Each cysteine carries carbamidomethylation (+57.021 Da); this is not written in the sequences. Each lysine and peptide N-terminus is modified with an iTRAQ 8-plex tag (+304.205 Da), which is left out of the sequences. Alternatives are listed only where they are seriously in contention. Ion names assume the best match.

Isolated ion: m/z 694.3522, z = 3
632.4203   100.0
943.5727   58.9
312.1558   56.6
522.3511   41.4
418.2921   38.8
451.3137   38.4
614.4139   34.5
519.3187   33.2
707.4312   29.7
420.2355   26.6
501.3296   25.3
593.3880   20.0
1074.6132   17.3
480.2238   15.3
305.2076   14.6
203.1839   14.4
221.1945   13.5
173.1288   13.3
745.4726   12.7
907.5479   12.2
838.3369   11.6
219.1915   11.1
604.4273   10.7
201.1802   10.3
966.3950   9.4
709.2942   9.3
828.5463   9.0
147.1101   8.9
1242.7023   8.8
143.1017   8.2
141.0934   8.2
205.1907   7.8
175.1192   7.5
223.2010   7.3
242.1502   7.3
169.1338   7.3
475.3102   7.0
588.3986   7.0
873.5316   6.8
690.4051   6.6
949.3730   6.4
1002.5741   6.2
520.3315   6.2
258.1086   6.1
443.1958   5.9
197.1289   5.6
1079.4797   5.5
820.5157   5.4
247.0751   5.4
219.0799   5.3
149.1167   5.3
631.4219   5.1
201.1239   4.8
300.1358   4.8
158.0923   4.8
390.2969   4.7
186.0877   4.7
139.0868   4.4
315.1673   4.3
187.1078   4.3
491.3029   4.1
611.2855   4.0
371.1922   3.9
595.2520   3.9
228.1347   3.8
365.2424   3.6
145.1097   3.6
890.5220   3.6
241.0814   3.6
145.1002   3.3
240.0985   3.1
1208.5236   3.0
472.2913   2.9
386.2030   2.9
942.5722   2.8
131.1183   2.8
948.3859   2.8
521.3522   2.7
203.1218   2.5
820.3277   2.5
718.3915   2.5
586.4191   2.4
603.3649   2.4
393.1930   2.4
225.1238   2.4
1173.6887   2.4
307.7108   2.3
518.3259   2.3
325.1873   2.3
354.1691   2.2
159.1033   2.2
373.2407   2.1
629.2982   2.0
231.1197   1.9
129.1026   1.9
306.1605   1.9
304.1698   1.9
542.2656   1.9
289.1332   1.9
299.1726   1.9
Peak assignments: 158.0923 = y1-NH3, 175.1192 = y1, 289.1332 = y2-NH3, 306.1605 = y2, 393.1930 = y3, 420.2355 = b1, 480.2238 = y4, 595.2520 = y5, 709.2942 = y6, 745.4726 = b4, 820.3277 = y7-H2O, 838.3369 = y7, 873.5316 = b5, 948.3859 = y8-H2O, 949.3730 = y8-NH3, 966.3950 = y8, 1002.5741 = b6, 1079.4797 = y9, 1208.5236 = y10
Suggested sequence: DVILQELQENDSSMR - good, 90%
PTMs: only the fixed ones; Molecular formula: C79[13C]7H145N24[15N]O32S; Calculated monoisotopic mass: 2080.0413 Da; Precursor error: -3.2 ppm; Explained intensity: 14%; Bond coverage: 12 of 14; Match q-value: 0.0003; From protein: Cytochrome b-c1 complex subunit 1, mitochondrial (UQCRC1, A0A4X1T0P2); Residues: 174-188; Species: Sus scrofa; Precursor neutral mass: 2080.035 Da
Apparently also in the isolation window: ITIPVDMVSINAAK (3+, m/z 694.08): 707.4312 = y4, 820.5157 = y5, 828.5463 = b5, 907.5479 = y6, 943.5727 = b6, 1074.6132 = b7, 1173.6887 = b8

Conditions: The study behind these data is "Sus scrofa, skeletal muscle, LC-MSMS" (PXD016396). The origin of the sample is Sus scrofa domesticus. Experimental condition: run type: fraction series; strain: Duroc x Landrace x Large White crossbred; material: longissimus dorsi skeletal muscle; multiplexed diets: control (1.31% lysine), lysine deficiency (0.83% lysine), lysine rescue, pooled reference; fraction: 8. The digestion used trypsin. The mass spectrometer used was Orbitrap Fusion, with HCD as the fragmentation method.